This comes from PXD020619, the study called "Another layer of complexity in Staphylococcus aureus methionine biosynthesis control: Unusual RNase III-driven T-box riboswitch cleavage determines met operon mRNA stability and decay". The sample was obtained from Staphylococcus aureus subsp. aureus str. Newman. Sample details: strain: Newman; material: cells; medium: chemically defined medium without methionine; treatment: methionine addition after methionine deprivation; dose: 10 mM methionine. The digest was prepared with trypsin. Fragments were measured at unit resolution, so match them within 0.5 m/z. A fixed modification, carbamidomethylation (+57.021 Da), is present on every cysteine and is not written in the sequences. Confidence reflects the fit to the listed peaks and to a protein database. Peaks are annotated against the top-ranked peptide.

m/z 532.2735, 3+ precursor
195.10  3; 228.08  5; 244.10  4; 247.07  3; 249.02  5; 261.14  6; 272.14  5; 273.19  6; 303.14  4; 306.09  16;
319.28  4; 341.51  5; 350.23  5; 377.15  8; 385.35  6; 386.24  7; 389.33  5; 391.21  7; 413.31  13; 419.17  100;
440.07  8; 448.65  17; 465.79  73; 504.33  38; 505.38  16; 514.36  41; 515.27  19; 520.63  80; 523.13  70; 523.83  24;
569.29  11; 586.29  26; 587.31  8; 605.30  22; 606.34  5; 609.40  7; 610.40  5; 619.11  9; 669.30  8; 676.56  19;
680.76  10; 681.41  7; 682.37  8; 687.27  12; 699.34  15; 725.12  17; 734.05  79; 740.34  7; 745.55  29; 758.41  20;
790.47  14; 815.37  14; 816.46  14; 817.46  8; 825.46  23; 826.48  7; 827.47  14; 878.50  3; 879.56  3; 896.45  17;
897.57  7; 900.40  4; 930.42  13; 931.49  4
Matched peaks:
261.14	y2
389.33	y3
195.10	y3²⁺
504.33	y4
605.30	y5
303.14	y5²⁺
825.46	y7
413.31	y7²⁺
896.45	y8
448.65	y8²⁺
619.11	y11²⁺
676.56	y12²⁺
734.05	y13²⁺
586.29	b5
699.34	b6
350.23	b6²⁺
827.47	b8
569.29	b5-NH3
681.41	b6-H2O
682.37	b6-NH3
725.12	b13²⁺ or y13-H2O²⁺
606.34	y5 iso1
826.48	y7 iso1
897.57	y8 iso1
Match: KDDQVLAGYTDKNK 99%
Molecular formula: C68H111N19O25; Calculated monoisotopic mass: 1593.7999 Da; Precursor error: -0.7 ppm; Intensity explained: 35%; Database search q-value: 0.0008; Source protein: tRNA-2-methylthio-N(6)-dimethylallyladenosine synthase (miaB, A6QGJ1); Residues: 459-472; Protein's organism: Staphylococcus aureus; Residues the ladder does not order: Q4-V5, N13-K14